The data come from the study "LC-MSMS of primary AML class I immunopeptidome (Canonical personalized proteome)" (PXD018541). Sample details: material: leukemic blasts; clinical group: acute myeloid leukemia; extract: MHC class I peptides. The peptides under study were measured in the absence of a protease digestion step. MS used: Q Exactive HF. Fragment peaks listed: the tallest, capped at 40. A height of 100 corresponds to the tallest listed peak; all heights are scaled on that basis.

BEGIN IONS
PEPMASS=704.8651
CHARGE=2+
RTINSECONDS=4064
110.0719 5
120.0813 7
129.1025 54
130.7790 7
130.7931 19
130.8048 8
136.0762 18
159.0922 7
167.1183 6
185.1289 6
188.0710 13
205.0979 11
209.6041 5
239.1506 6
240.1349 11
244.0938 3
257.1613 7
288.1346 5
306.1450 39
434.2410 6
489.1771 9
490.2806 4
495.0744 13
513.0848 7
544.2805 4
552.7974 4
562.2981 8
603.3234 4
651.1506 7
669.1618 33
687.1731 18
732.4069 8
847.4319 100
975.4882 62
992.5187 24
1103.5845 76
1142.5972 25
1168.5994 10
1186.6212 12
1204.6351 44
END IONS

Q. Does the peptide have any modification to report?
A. No, nothing to report.

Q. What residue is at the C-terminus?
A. W = tryptophan.

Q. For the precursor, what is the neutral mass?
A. The value is 1407.716 Da, the product of (m/z − 1.00728) and 2.

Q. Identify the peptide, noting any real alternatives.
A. YGIRELDQKTW (very strong)

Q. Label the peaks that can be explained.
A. b7 = 847.43, b9 = 1103.58, b8 = 975.49, b10 = 1204.64, y2 = 306.15, Y immonium = 136.08, b10-H2O = 1186.62, y1 = 205.10, b6 = 732.41, y4 = 562.30, int QK = 257.16, W immonium = 159.09, y3 = 434.24, y2-H2O = 288.13, b4 = 490.28, int DQ = 244.09